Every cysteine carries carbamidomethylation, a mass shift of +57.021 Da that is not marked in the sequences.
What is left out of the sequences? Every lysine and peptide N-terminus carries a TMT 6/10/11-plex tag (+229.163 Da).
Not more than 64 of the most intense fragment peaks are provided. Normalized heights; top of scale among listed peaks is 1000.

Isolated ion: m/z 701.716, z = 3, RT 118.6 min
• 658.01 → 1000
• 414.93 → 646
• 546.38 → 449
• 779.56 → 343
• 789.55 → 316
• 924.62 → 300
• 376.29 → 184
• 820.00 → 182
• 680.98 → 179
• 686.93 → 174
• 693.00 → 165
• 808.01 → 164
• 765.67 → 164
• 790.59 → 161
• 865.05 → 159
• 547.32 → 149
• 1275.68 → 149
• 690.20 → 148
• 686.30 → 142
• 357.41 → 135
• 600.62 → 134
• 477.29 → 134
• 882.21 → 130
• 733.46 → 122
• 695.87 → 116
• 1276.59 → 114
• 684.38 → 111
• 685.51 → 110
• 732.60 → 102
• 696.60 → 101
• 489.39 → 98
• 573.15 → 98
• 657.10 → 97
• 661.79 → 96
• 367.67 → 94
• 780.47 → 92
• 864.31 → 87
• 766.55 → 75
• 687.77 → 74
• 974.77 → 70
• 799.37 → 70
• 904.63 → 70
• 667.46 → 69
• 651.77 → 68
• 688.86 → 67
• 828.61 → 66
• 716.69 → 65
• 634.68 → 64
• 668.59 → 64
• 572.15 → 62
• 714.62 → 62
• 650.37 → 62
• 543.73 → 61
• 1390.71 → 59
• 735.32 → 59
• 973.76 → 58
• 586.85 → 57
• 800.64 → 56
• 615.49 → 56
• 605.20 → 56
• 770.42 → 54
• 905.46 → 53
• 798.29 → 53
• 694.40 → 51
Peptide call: RIVDDWANDGWGLK (99%)
Modified residues: only the fixed ones
Elemental formula: C90[13C]8H149N23[15N]2O26
Monoisotopic mass: 2102.1315 Da
Share of listed intensity explained: 52%
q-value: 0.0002
Neutral mass: 2102.126 Da
Residues the ladder does not order: R1-D4, W6-N8
Labelled peaks:
  376.29 y_1 +K
  489.39 y_2 +L
  546.38 y_3 +G
  732.60 y_4 +W
  789.55 y_5 +G
  904.63 y_6 +D
  1275.68 y_9 +WAN
  1390.71 y_10 +D
  357.41 b_4++
  828.61 b_5 +D
  414.93 b_5++
  600.62 b_8++ +WAN
  658.01 b_9++ +D
  686.30 b_10++ +G
  779.56 b_11++ +W
  808.01 b_12++ +G
  864.31 b_13++ +L
  770.42 b_11-H2O++
  547.32 y_3 isotope
  790.59 y_5 isotope
  1276.59 y_9 isotope

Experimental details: Material from Homo sapiens was analysed. The enzyme used for digestion was trypsin. Spectra from Orbitrap Fusion Lumos, fragmentation method CID. The fragment scans are low resolution (about ±0.5 m/z).